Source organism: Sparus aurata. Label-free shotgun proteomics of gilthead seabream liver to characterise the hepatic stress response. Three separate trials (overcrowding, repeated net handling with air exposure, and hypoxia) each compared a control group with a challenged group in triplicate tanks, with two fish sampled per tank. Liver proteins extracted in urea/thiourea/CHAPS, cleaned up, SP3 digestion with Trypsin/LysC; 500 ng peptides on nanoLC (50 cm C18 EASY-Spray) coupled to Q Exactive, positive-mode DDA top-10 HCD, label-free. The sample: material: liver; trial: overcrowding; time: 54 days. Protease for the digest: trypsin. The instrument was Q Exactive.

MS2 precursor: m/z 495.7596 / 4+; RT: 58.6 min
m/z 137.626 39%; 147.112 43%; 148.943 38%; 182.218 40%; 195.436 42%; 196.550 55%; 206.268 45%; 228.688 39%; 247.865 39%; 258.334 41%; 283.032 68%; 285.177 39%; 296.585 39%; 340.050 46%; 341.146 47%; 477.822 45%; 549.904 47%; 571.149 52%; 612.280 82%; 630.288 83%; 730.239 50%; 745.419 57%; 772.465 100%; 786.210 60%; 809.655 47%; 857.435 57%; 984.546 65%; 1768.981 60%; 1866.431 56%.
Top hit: LHYESPAPTPDQIDRLK
ID confidence: high
Modifications: none; Calculated monoisotopic mass: 1979.0112 Da; Intensity explained: 28%; Bond coverage: 4 of 16; Protein match: Thymidine phosphorylase (TYMP, A0A671W9R7); Organism: Sparus aurata; Precursor neutral mass: 1979.009 Da
Fragment matches: 147.112 -> y1 | 341.146 -> internal PDQ | 612.280 -> b5-18 | 630.288 -> b5 | 772.465 -> y6 | 984.546 -> y8